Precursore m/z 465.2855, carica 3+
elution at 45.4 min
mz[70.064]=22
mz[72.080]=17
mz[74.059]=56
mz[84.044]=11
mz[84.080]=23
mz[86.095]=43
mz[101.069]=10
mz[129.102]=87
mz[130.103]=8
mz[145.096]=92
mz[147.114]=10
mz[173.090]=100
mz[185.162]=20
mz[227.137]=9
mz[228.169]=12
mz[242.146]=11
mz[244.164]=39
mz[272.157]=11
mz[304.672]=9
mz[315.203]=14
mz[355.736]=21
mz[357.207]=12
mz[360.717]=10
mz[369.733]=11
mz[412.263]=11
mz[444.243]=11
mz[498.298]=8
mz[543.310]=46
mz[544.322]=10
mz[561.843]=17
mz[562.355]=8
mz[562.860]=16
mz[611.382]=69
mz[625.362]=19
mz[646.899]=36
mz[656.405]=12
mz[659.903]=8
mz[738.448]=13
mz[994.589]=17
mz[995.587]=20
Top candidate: TAVKPQLLVEAPK, 99%
PTMs: none; Monoisotopic mass: 1392.8341 Da; Mass error: +0.4 ppm; Intensity explained: 86%; Bond coverage: 11 of 12
Annotated peaks: 70.06 is imm(P), 72.08 is imm(V), 74.06 is y1²⁺, 84.04 is imm(E-H2O), 84.08 is imm(K-NH3), 86.10 is imm(L/I), 101.07 is imm(Q), 129.10 is y1-H2O, 145.10 is a2, 147.11 is y1, 173.09 is b2, 227.14 is y2-NH3, 228.17 is VK internal, 244.16 is y2, 272.16 is b3, 304.67 is b6-NH3²⁺, 315.20 is y3, 360.72 is b7-H2O²⁺, 369.73 is b7²⁺, 444.24 is y4, 543.31 is y5, 561.84 is y10²⁺, 611.38 is y11²⁺, 625.36 is b6, 646.90 is y12²⁺, 656.41 is y6, 738.45 is b7, 994.59 is y9, 995.59 is y9 13C

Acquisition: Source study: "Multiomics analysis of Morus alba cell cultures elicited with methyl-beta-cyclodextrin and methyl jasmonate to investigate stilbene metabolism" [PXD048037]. The sample was obtained from Morus alba. Conditions of this sample: material: suspension culture cells; extract: total protein, phenol extraction, tryptic digest. Protease for the digest: trypsin. The peptide ions were fragmented by CID; the mass spectrometer was 6550 iFunnel Q-TOF LC/MS.